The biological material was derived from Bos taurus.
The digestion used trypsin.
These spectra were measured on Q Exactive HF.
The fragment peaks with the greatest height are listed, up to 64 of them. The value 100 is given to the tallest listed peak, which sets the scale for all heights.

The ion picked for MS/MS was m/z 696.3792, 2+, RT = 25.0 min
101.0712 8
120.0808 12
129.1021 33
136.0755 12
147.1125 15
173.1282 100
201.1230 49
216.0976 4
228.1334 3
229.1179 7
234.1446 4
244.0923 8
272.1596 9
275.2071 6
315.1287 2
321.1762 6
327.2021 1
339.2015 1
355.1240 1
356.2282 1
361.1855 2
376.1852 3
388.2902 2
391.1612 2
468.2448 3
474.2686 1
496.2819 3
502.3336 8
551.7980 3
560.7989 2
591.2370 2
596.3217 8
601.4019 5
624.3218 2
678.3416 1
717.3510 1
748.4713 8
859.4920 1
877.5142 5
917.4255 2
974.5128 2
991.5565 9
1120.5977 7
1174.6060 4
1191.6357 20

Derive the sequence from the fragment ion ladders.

For the precursor at m/z 696.3792 in charge state 2+, the neutral mass is 1390.744 Da.

y fragments, read from the C-terminus, starting with one water and one proton (19.018):
y1 147.1125: +128.0947 = K
y2 275.2071: +128.0946 = K
y3 388.2902: +113.0831 = L/I
y4 502.3336: +114.0434 = N
y5 601.4019: +99.0683 = V
y6 748.4713: +147.0694 = F
y7 877.5142: +129.0429 = E
y8 991.5565: +114.0423 = N
y9 1120.5977: +129.0412 = E
y10 1191.6357: +71.0380 = A
From the final y ion to the full peptide (MH+): 200.12 = a gap that could be L/I + S, or T + V

The b series is read from the N-terminus and starts from a proton (1.007):
b2 201.1230: +200.1157 = a gap that could be L/I + S, or T + V
b3 272.1596: +71.0366 = A

Combined: [gap 200.1157]AENEFVNLKK. These steps give only the mass of each gap. I and L are not distinguished.

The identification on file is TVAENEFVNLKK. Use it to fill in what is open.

The gap of 200.1157 is TV, calculated 200.116.
Total: 1390.746 Da calculated, 1390.744 Da from the precursor.

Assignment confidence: 99%
Peak identities: 120.0808 imm(F), 129.1021 y(1)-H2O, 147.1125 y(1), 173.1282 a(2), 201.1230 b(2), 216.0976 int EN-CO, 228.1334 int NL, 244.0923 int EN, 272.1596 b(3), 275.2071 y(2), 315.1287 int AEN, 327.2021 int VNL, 356.2282 int NLK, 361.1855 int FVN, 376.1852 int EFV, 388.2902 y(3), 391.1612 int NEF, 474.2686 int FVNL, 496.2819 y(8)^2+, 502.3336 y(4), 551.7980 y(9)-H2O^2+, 560.7989 y(9)^2+, 596.3217 y(10)^2+, 601.4019 y(5), 748.4713 y(6), 877.5142 y(7), 991.5565 y(8), 1120.5977 y(9), 1174.6060 y(10)-NH3, 1191.6357 y(10)